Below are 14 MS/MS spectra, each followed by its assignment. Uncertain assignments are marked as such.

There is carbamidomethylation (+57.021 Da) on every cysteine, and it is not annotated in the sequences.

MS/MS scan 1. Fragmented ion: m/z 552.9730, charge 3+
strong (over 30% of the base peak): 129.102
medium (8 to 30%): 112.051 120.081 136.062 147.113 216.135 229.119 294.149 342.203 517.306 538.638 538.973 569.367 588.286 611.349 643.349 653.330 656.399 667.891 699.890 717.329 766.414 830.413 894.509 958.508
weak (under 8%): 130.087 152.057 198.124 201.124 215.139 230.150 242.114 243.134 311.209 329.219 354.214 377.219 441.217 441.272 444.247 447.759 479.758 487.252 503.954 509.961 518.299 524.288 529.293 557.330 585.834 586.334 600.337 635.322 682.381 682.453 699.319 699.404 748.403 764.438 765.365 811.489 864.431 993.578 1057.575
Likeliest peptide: [Acetyl]-SKLDLVKLEFFM[Oxidation]K via the M+1 peak (99%)
Modified residues: acetylation on the N-terminus and oxidation on M12 | Chemical formula: C78H126N16O21S | Intensity explained: 65%
Fragment ions:
- 120.081: immonium F
- 129.102: y1-H2O
- 130.087: y1-NH3
- 147.113: y1
- 230.150: a2
- 294.149: y2
- 342.203: int. LDL
- 377.219: y3-CH4SO
- 441.217: y3
- 441.272: int. LDLV
- 447.759: y7-CH4SO²⁺
- 479.758: y7²⁺
- 518.299: int. KLEF
- 524.288: y4-CH4SO
- 529.293: y8²⁺
- 585.834: y9²⁺
- 586.334: y9²⁺ isotope
- 588.286: y4
- 611.349: y10-CH4SO²⁺
- 643.349: y10²⁺
- 653.330: y5-CH4SO
- 667.891: y11-CH4SO²⁺
- 699.319: y5-H2O
- 699.890: y11²⁺
- 717.329: y5
- 766.414: y6-CH4SO
- 830.413: y6
- 894.509: y7-CH4SO
- 958.508: y7
- 993.578: y8-CH4SO
- 1057.575: y8

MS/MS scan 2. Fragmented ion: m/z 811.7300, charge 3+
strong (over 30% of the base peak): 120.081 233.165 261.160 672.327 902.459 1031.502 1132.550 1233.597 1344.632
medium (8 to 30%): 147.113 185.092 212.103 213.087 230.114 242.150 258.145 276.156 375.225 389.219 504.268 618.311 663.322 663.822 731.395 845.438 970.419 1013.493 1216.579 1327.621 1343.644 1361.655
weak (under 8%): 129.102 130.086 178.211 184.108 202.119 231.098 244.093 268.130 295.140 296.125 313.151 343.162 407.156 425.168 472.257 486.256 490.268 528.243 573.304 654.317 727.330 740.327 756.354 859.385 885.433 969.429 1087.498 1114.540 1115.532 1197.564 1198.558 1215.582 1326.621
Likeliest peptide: not identified

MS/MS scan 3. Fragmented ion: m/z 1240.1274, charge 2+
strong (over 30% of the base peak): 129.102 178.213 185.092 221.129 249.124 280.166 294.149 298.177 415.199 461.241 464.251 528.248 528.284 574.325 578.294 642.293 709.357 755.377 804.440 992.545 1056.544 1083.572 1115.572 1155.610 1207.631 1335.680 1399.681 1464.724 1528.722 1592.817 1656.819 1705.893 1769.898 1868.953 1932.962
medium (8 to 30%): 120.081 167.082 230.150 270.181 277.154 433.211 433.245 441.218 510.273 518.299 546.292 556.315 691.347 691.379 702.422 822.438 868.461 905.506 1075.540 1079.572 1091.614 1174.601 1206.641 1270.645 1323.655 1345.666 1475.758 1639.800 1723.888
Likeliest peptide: TFPSIYIKEEDVSTIINSFM[Oxidation]K via the M+1 peak (99%)
Modified residues: oxidation on M20 | Chemical formula: C113H176N24O36S | Intensity explained: 91%
Fragment ions:
- 120.081: immonium F
- 129.102: y1-H2O
- 167.082: int. PS-H2O
- 185.092: int. PS
- 221.129: a2
- 230.150: y2-CH4SO
- 249.124: b2
- 277.154: int. IY
- 280.166: int. PSI-H2O
- 294.149: y2
- 298.177: int. PSI
- 415.199: b4-H2O
- 433.211: b4
- 441.218: y3
- 461.241: int. PSIY
- 464.251: y4-CH4SO
- 518.299: a5
- 528.248: y4
- 528.284: b5-H2O
- 546.292: b5
- 574.325: int. PSIYI
- 578.294: y5-CH4SO
- 642.293: y5
- 691.347: b6-H2O
- 691.379: y6-CH4SO
- 702.422: int. PSIYIK
- 709.357: b6
- 755.377: y6
- 804.440: b7-H2O
- 822.438: b7
- 868.461: y7
- 905.506: y8-CH4SO
- 992.545: y9-CH4SO
- 1056.544: y9
- 1079.572: b9
- 1083.572: y19-CH4SO²⁺
- 1091.614: y10-CH4SO
- 1115.572: y19²⁺
- 1155.610: y10
- 1206.641: y11-CH4SO
- 1207.631: precursor-CH4SO²⁺
- 1270.645: y11
- 1323.655: b11
- 1335.680: y12-CH4SO
- 1399.681: y12
- 1464.724: y13-CH4SO
- 1528.722: y13
- 1592.817: y14-CH4SO
- 1639.800: y14-NH3
- 1656.819: y14
- 1705.893: y15-CH4SO
- 1723.888: b15
- 1769.898: y15
- 1868.953: y16-CH4SO
- 1932.962: y16

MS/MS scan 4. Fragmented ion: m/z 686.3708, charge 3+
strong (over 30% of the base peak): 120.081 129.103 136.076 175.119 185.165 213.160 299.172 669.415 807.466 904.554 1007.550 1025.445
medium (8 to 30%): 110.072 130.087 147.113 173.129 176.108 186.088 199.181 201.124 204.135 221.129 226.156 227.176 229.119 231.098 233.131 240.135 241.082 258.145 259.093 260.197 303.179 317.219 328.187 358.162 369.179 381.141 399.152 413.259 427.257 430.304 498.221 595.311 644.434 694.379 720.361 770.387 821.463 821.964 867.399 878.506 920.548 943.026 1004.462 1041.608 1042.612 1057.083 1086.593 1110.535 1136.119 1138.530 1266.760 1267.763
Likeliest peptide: no reliable match

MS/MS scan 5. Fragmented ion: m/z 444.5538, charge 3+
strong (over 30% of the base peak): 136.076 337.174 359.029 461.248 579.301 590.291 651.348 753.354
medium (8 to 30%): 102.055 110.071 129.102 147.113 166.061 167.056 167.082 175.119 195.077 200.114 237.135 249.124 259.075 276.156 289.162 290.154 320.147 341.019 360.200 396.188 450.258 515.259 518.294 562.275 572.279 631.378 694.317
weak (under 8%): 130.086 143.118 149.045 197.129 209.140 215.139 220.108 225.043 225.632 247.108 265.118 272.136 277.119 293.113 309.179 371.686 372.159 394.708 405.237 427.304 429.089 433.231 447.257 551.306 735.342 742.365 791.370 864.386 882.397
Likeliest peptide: [Acetyl]-RHIEYETANR via the M+1 peak (99%)
Modified residues: acetylation on the N-terminus | Chemical formula: C56H87N19O19 | Intensity explained: 28%
Fragment ions:
- 102.055: immonium E
- 110.071: immonium H
- 136.076: immonium Y
- 175.119: y1
- 272.136: y2-NH3
- 289.162: y2
- 360.200: y3
- 461.248: y4
- 572.279: y5-H2O
- 590.291: y5
- 735.342: y6-H2O
- 753.354: y6
- 864.386: y7-H2O
- 882.397: y7

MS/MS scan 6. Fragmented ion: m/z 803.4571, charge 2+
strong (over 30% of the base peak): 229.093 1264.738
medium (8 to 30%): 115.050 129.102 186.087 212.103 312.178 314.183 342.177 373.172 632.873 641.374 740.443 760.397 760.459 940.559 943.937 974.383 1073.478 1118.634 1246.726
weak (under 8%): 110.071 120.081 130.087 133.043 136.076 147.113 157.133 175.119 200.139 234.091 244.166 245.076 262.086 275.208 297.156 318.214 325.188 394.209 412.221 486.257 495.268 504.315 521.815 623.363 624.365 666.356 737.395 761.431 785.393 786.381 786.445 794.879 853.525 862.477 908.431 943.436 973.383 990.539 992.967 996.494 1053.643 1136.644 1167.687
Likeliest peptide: [Acetyl]-AN[Deamidated]IPNISIVHTQKK (90%)
Modified residues: acetylation on the N-terminus and deamidation on N2 | Chemical formula: C71H120N20O22 | Intensity explained: 44%
Fragment ions:
- 110.071: immonium H
- 129.102: y1-H2O
- 130.087: y1-NH3
- 147.113: y1
- 212.103: int. PN
- 275.208: y2
- 325.188: int. IPN
- 412.221: int. PNIS
- 495.268: int. HTQK
- 504.315: y4
- 623.363: y5-H2O
- 624.365: int. PNISIV
- 632.873: y11²⁺
- 641.374: y5
- 740.443: y6
- 853.525: y7
- 940.559: y8
- 1053.643: y9
- 1167.687: y10
- 1246.726: y11-H2O
- 1264.738: y11

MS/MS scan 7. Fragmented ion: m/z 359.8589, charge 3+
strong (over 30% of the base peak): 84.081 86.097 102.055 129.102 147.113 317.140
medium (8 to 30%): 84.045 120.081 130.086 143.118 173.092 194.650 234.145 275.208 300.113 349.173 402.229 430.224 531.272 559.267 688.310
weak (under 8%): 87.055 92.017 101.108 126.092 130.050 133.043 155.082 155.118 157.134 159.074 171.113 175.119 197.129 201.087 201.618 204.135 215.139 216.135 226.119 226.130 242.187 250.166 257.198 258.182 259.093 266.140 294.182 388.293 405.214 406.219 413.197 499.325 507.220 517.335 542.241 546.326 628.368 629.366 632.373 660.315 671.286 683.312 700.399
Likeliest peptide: unknown

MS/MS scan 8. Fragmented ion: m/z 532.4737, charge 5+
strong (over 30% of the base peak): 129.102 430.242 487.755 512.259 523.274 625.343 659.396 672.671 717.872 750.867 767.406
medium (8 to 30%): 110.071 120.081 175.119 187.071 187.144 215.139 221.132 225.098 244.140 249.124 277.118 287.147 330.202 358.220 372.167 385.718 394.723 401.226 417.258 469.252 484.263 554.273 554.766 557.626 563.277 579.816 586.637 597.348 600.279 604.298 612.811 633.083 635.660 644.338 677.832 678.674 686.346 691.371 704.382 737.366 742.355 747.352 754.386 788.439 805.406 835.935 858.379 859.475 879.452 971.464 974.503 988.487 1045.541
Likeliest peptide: [Acetyl]-SRPQ[Deamidated]LEFSHVFELADAEKNNKR (90%)
Modified residues: acetylation on the N-terminus and deamidation on Q4 | Chemical formula: C116H180N34O38 | Intensity explained: 61%
Fragment ions:
- 110.071: immonium H
- 120.081: immonium F
- 175.119: y1
- 187.071: int. AD
- 225.098: int. SH
- 249.124: int. EF-CO
- 277.118: int. EF
- 330.202: y5²⁺
- 372.167: int. FSH
- 385.718: y6-H2O²⁺
- 394.723: y6²⁺
- 417.258: y3
- 430.242: y7²⁺
- 487.755: y8²⁺
- 523.274: y9²⁺
- 557.626: y14³⁺
- 579.816: y10²⁺
- 586.637: y15³⁺
- 604.298: b10-NH3²⁺
- 612.811: b10²⁺
- 635.660: y16³⁺
- 644.338: y11²⁺
- 659.396: y5
- 677.832: b11-NH3²⁺
- 678.674: y17³⁺
- 686.346: b11²⁺
- 717.872: y12²⁺
- 742.355: b12-NH3²⁺
- 750.867: b12²⁺
- 767.406: y13²⁺
- 788.439: y6
- 835.935: y14²⁺
- 859.475: y7
- 879.452: y15²⁺
- 974.503: y8
- 1045.541: y9

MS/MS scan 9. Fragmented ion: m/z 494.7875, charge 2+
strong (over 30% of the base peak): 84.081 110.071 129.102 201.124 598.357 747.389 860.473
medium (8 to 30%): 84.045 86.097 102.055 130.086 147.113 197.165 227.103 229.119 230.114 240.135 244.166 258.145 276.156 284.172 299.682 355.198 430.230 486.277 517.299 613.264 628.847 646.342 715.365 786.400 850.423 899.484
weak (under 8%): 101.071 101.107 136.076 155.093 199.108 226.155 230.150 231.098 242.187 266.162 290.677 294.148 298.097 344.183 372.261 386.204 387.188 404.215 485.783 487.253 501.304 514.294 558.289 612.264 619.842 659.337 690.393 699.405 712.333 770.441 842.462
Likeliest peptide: no confident match

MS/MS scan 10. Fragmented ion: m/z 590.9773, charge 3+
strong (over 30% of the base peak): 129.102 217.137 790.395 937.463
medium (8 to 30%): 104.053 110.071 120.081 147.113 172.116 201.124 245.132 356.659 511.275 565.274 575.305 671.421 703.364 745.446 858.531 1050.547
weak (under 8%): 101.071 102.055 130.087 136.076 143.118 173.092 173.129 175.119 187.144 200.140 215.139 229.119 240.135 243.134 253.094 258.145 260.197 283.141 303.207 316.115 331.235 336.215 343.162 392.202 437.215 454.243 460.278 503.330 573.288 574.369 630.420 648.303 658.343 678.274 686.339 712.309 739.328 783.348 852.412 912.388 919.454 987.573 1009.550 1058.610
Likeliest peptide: HDLAQM[Oxidation]AEIDLEKIK via the M+1 peak (99%)
Modified residues: oxidation on M6 | Chemical formula: C76H128N20O26S | Intensity explained: 28%
Fragment ions:
- 101.071: immonium Q
- 102.055: immonium E
- 104.053: immonium M
- 110.071: immonium H
- 129.102: y1-H2O
- 130.087: y1-NH3
- 147.113: y1
- 253.094: b2
- 260.197: y2
- 283.141: b5²⁺
- 356.659: b6²⁺
- 437.215: b4
- 565.274: b5
- 630.420: y5
- 648.303: b6-CH4SO
- 712.309: b6
- 745.446: y6
- 783.348: b7
- 858.531: y7
- 912.388: b8
- 987.573: y8
- 1058.610: y9

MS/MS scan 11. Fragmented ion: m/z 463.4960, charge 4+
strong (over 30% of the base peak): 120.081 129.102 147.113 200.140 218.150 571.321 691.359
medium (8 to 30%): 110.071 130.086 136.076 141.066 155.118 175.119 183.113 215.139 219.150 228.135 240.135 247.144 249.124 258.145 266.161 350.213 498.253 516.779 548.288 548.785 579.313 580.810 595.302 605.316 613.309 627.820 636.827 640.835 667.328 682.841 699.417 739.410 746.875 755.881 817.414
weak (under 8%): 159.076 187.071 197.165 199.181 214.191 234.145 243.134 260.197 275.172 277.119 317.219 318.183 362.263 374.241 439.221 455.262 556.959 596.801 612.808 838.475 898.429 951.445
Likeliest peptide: unknown

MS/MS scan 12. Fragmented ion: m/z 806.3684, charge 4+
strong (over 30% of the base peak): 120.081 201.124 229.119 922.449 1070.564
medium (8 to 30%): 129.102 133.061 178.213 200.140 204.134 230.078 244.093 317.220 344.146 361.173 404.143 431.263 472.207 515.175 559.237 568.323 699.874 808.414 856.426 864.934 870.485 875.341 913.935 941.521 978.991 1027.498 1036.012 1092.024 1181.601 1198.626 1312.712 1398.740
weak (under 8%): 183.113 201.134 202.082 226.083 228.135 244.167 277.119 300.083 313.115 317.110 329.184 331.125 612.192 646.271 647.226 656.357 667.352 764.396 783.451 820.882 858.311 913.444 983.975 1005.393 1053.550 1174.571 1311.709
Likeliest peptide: DLDQSSNDFENLDNSESLQEASSKHNIGK via the M+1 peak (90%)
Modified residues: none | Chemical formula: C131H205N39O56 | Intensity explained: 85%
Fragment ions:
- 120.081: immonium F
- 129.102: y1-H2O
- 200.140: int. NL-CO
- 201.124: a2
- 202.082: int. SN
- 204.134: y2
- 228.135: int. NL
- 229.119: b2
- 230.078: int. ND
- 244.093: int. DQ
- 277.119: int. FE
- 313.115: int. DQS-H2O
- 317.110: int. SND
- 317.220: y3
- 329.184: int. SLQ
- 331.125: int. DQS
- 344.146: b3
- 404.143: int. SSND
- 431.263: y4
- 472.207: b4
- 559.237: b5
- 568.323: y5
- 646.271: b6
- 656.357: y12²⁺
- 699.874: y13²⁺
- 764.396: y14²⁺
- 783.451: y7
- 856.426: y16-NH3²⁺
- 858.311: b8-NH3
- 864.934: y16²⁺
- 870.485: y8
- 875.341: b8
- 913.444: y17-H2O²⁺
- 913.935: y17-NH3²⁺
- 922.449: y17²⁺
- 941.521: y9
- 978.991: y18²⁺
- 1005.393: b9-NH3
- 1027.498: y19-NH3²⁺
- 1036.012: y19²⁺
- 1070.564: y10
- 1092.024: y20-NH3²⁺
- 1181.601: y11-NH3
- 1198.626: y11
- 1311.709: y12
- 1312.712: y12 isotope
- 1398.740: y13

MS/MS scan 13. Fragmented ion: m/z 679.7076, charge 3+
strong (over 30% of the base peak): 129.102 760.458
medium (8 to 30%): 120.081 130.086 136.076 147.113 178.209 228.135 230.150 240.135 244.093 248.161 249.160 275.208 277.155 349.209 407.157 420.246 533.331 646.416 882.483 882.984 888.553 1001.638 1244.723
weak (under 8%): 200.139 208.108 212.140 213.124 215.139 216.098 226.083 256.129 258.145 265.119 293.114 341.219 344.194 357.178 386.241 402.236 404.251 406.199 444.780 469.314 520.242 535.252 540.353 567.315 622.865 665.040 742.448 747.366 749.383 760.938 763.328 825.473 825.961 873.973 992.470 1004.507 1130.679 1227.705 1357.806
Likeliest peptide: unidentified

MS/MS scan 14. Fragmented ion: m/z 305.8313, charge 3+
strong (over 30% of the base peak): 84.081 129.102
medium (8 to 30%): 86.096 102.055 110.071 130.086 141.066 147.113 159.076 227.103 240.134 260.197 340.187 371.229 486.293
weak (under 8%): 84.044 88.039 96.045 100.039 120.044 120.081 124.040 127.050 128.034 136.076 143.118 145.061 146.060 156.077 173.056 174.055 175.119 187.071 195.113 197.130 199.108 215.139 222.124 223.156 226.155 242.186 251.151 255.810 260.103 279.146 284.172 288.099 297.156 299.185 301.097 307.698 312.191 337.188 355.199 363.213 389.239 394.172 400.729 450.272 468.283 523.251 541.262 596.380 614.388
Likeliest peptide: N[Deamidated]GEKPEIK (99%)
Modified residues: deamidation on N1 | Chemical formula: C39H66N10O15 | Intensity explained: 68%
Fragment ions:
- 84.044: immonium E-H2O
- 84.081: immonium K-NH3
- 86.096: immonium L/I
- 88.039: a1
- 102.055: immonium E
- 129.102: y1-H2O
- 130.086: y1-NH3
- 145.061: a2
- 147.113: y1
- 173.056: b2
- 242.186: y2-H2O
- 260.197: y2
- 299.185: y5-NH3²⁺
- 307.698: y5²⁺
- 337.188: int. EKP-H2O
- 340.187: int. PEI
- 355.199: int. EKP
- 363.213: y6-H2O²⁺
- 371.229: y3-H2O
- 389.239: y3
- 400.729: y7²⁺
- 468.283: y4-H2O
- 486.293: y4
- 596.380: y5-H2O
- 614.388: y5

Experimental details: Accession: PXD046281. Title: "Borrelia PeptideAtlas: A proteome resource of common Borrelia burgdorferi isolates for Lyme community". The material is from Borreliella burgdorferi. Cultured spirochetes; membrane proteins enriched by surface biotinylation, total proteome fractionated by high pH reversed-phase chromatography; tryptic digests analysed by LC-MS/MS (Q Exactive and other instruments).